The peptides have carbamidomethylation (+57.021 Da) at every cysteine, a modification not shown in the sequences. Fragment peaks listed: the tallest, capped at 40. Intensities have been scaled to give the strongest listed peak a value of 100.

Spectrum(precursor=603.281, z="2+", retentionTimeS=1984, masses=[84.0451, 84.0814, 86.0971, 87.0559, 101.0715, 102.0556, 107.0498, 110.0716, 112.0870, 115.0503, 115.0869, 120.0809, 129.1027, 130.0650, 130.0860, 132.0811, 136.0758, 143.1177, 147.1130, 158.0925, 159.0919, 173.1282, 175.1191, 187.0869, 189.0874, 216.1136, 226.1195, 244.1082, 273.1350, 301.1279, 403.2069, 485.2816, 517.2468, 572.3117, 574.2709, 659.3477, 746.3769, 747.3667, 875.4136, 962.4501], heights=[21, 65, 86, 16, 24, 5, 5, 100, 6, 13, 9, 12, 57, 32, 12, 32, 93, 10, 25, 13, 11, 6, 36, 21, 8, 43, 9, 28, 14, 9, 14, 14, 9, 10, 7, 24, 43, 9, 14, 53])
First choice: GWSESSSPNVR
Confidence: confident, 99%
Modifications: none | Calculated monoisotopic mass: 1204.5473 Da | Intensity explained: 33% | Neutral mass: 1204.547 Da | Stretches of unproven order: G1-W2, P8-V10
Explained peaks: 175.1191 -> y1 +R, 485.2816 -> y4 +PNV, 572.3117 -> y5 +S, 659.3477 -> y6 +S, 746.3769 -> y7 +S, 875.4136 -> y8 +E, 962.4501 -> y9 +S, 244.1082 -> b2 +GW, 158.0925 -> y1-NH3, 216.1136 -> a2, 84.0451 -> Imm-E-H2O, 87.0559 -> Imm-N, 102.0556 -> Imm-E, 112.0870 -> Imm-R-NH3, 159.0919 -> Imm-W

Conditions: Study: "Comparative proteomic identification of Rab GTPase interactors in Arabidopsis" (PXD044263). This sample is of Arabidopsis thaliana origin. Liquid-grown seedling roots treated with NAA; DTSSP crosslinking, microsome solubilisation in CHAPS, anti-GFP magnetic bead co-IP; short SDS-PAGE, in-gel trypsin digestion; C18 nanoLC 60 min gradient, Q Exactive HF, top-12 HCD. The sample: strain: Col-0; material: roots; treatment: naphthyl acetic acid; dose: 5 µM; time: 3 days after treatment (17 days growth); medium: 0.3x Murashige and Skoog, 1% sucrose, liquid; extract: anti-GFP co-immunoprecipitation of crosslinked microsomes. Enzyme used for proteolysis: trypsin.